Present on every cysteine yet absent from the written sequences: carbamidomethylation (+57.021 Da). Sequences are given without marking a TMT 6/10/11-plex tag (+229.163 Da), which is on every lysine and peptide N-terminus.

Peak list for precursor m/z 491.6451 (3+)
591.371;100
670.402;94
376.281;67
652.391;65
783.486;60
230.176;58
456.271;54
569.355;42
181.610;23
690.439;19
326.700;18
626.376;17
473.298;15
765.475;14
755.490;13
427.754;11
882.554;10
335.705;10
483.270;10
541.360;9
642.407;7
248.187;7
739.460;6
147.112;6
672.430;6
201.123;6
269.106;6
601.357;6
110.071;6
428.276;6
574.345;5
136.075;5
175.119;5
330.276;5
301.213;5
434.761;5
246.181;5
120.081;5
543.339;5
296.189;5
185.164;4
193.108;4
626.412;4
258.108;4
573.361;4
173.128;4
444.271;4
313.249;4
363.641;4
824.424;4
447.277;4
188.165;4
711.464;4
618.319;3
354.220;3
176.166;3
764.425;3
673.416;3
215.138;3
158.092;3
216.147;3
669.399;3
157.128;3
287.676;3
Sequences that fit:
1) PEITLVTNK, very strong
Chemical formula: C61[13C]8H119N13[15N]2O19
Error: +8.1 ppm
Cleavages seen: 6 of 8
Stretches of unproven order: P1-E2, T7-N8
Fragment assignments:
591.371,y_3
670.402,b_4
376.281,y_1
652.391,b_4-H2O
783.486,b_5
456.271,b_2
569.355,b_3
690.439,y_4
473.298,y_2-NH3
765.475,b_5-H2O
755.490,a_5
882.554,b_6
541.360,a_3
642.407,a_4
672.430,y_4-H2O
428.276,a_2
574.345,y_3-NH3
296.189,y_3(2+)
573.361,y_3-H2O
444.271,y_6-NH3(2+)
673.416,y_4-NH3
287.676,y_3-NH3(2+)

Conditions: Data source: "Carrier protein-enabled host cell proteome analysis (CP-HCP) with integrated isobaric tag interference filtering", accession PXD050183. The sample was prepared from Escherichia coli. Experimental condition: strain: DH5-alpha; material: cell lysate digest; medium: LB broth. Enzyme: trypsin. How were the spectra acquired? On Orbitrap Fusion, using HCD.